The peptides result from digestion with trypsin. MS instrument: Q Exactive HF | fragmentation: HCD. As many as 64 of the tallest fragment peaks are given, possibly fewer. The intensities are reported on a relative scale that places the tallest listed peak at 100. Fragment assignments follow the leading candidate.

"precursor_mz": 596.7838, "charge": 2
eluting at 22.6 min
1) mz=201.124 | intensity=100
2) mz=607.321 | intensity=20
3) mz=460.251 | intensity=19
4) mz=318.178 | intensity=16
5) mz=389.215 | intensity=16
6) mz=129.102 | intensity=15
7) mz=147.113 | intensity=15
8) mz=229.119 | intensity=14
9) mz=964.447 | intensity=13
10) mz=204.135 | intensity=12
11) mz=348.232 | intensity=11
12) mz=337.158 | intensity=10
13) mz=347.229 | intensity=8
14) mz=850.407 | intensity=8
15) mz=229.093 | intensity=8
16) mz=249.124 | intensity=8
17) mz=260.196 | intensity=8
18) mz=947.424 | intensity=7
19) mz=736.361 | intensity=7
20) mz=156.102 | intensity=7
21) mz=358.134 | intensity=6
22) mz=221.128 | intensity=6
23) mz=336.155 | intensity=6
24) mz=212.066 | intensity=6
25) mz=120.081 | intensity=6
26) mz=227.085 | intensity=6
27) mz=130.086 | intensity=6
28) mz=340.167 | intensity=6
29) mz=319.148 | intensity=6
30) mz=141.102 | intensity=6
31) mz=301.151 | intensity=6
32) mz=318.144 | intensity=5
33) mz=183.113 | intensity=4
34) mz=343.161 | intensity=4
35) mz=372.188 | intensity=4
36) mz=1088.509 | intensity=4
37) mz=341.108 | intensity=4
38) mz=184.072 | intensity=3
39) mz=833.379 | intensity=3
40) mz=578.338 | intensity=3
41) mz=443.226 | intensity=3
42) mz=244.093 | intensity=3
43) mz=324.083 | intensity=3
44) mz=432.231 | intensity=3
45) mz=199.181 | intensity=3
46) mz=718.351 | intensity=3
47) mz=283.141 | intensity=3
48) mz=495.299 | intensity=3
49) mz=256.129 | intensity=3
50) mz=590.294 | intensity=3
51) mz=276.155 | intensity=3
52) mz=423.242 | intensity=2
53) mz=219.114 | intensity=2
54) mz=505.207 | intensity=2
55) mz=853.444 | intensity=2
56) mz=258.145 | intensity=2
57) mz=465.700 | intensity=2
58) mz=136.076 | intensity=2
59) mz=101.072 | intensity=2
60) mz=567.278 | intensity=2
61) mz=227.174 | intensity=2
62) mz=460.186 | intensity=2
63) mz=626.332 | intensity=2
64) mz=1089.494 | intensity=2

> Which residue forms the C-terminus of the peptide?
Lysine, symbol K.

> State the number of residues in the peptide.
A total of 11 residues.

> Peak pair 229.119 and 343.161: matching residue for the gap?
Observed 114.042, residue mass 114.043, matched to asparagine (N).

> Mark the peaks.
147.113 (y1), 204.135 (y2), 318.178 (y3), 389.215 (y4), 460.251 (y5), 607.321 (y6), 736.361 (y7), 850.407 (y8), 964.447 (y9), 229.119 (b2), 343.161 (b3), 129.102 (y1-H2O), 130.086 (y1-NH3), 301.151 (y3-NH3), 372.188 (y4-NH3), 443.226 (y5-NH3), 590.294 (y6-NH3), 718.351 (y7-H2O), 833.379 (y8-NH3), 947.424 (y9-NH3), 201.124 (a2), 219.114 (int FA), 229.093 (int NN), 244.093 (int NE), 358.134 (int NNE), 505.207 (int NNEF), 120.081 (imm F)

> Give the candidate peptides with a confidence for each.
DINNEFAANGK
P(correct): 99%

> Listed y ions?
y1, y2, y3, y4, y5, y6, y7, y8 and y9.

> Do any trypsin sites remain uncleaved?
Missed sites: 0.

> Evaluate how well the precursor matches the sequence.
That is an error of +0.9 ppm, since the calculated m/z is 596.7833.